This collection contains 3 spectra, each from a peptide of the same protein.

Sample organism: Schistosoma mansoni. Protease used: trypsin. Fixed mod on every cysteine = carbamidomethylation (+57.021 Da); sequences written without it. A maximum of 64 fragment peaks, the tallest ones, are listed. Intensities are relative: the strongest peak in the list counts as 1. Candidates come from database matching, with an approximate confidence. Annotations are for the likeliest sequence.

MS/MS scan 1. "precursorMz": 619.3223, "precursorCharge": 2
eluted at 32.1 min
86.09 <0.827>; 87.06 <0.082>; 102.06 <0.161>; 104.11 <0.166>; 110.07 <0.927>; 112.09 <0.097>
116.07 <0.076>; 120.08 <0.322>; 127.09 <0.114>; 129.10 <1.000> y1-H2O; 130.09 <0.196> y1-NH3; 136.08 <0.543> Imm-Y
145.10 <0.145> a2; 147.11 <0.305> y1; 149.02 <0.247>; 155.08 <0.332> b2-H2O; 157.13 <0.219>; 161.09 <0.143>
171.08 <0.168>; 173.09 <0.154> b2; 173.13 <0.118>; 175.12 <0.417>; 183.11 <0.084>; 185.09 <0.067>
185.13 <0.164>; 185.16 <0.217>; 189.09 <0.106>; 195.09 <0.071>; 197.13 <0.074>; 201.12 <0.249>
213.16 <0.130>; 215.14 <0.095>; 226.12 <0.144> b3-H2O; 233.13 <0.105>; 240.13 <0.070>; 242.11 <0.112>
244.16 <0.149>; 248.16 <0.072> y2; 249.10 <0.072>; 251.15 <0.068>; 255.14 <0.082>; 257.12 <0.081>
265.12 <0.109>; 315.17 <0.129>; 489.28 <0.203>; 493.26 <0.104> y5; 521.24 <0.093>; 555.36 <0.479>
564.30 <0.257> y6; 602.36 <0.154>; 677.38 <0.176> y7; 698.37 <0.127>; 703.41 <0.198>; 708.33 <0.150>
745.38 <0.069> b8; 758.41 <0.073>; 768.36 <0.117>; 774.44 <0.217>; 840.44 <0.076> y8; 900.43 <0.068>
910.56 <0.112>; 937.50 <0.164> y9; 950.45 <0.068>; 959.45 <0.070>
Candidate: ATAGPYIASGTTK
Reliability: 99%

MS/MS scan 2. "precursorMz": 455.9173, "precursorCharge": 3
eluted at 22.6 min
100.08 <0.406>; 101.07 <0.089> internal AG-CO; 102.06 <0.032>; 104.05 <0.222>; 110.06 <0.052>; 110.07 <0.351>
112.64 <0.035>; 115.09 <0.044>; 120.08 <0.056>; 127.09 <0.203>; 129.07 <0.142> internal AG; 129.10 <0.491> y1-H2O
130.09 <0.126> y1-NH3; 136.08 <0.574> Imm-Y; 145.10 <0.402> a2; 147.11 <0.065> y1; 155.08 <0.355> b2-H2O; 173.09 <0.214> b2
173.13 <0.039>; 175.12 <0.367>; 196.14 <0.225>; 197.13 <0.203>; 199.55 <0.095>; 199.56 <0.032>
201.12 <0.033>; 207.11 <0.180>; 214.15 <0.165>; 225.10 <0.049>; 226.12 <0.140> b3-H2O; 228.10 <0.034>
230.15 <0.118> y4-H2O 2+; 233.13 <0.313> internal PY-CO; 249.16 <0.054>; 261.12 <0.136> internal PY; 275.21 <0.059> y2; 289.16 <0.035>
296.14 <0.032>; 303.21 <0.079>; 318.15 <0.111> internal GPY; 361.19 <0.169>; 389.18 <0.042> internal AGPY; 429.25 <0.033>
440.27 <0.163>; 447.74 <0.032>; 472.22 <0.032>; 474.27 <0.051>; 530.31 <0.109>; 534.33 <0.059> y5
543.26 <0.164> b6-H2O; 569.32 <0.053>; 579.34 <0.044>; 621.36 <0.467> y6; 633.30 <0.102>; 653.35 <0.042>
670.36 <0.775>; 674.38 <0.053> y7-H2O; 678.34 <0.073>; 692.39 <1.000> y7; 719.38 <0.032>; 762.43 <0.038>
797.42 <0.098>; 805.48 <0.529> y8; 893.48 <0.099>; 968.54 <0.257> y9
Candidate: ATAGPYIASGTTKK
Reliability: 99%

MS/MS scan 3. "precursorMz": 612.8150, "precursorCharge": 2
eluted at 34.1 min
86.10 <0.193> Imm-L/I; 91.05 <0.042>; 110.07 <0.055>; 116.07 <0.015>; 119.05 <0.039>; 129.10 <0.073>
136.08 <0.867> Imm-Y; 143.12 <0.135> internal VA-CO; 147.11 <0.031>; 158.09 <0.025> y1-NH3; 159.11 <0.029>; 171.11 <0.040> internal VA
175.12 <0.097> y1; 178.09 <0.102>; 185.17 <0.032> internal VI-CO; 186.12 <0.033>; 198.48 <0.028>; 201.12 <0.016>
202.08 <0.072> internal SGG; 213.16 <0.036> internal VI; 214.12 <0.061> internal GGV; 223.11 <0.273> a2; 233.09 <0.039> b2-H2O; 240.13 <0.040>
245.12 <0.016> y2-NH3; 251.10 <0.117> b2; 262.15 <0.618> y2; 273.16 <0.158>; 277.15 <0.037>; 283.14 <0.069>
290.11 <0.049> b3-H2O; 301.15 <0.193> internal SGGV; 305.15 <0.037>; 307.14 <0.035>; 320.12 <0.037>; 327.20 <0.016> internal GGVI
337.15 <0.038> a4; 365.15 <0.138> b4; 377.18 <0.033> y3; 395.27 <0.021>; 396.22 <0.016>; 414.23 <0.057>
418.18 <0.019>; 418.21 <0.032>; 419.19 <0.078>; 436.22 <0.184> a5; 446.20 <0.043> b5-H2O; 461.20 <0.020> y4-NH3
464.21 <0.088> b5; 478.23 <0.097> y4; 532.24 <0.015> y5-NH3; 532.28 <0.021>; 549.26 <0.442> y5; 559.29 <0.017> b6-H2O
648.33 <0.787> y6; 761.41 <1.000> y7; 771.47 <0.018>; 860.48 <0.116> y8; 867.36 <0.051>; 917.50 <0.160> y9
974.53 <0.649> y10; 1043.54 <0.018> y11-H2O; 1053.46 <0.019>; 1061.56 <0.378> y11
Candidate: YSGGVIVATDSR
Reliability: 99%

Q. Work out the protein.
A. Proteasome subunit beta (A0A5K4F079).

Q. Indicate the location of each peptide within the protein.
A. YSGGVIVATDSR (70-81), ATAGPYIASGTTK (82-94), ATAGPYIASGTTKK (82-95).

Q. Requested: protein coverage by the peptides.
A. Coverage 10% (26/264 residues).